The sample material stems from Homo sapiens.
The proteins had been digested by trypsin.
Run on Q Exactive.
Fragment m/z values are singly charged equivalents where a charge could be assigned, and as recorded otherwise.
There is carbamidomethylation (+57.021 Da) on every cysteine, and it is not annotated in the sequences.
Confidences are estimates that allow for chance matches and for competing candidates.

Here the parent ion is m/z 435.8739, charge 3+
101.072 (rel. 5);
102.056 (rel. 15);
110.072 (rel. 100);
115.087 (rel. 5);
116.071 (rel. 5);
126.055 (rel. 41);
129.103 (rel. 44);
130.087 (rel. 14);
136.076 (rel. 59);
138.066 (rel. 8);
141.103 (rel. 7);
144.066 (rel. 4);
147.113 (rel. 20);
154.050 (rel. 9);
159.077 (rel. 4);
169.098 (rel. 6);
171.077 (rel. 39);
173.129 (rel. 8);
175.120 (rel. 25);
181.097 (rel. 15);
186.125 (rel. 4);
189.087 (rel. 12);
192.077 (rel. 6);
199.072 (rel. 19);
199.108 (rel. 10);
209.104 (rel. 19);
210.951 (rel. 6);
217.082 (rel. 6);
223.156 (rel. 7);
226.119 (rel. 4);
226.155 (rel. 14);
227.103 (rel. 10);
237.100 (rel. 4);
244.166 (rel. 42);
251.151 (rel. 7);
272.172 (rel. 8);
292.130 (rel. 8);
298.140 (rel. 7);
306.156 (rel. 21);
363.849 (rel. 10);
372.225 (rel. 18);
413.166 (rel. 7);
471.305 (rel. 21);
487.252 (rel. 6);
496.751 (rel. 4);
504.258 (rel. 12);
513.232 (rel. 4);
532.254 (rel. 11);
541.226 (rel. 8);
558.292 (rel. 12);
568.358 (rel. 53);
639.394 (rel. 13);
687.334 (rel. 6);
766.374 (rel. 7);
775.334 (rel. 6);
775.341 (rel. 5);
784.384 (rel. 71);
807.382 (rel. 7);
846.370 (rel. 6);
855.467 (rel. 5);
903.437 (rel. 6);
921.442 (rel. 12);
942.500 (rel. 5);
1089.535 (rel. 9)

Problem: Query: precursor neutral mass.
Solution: 1304.600 Da, which is the difference m/z − 1.00728 multiplied by 3.

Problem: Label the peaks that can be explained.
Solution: 147.113 -> y1 +K, 244.166 -> y2 +P, 372.225 -> y4 +GA, 487.252 -> y5 +D, 558.292 -> y6 +A, 687.334 -> y7 +E, 784.384 -> y8 +P, 921.442 -> y9 +H, 1089.535 -> y11 +PA, 363.849 -> y11+++, 217.082 -> b2 +ES, 129.103 -> y1-H2O, 130.087 -> y1-NH3, 226.155 -> y2-H2O, 766.374 -> y8-H2O, 903.437 -> y9-H2O, 199.072 -> b2-H2O, 102.056 -> a1, 189.087 -> a2, 226.119 -> internal-GAP, 298.140 -> internal-PEA, 306.156 -> internal-PAH, 413.166 -> internal-PEAD, 532.254 -> internal-PAHPE, 541.226 -> internal-PEADGA, 110.072 -> imm H

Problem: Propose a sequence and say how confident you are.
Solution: ESPAHPEADGAPK, probability 99%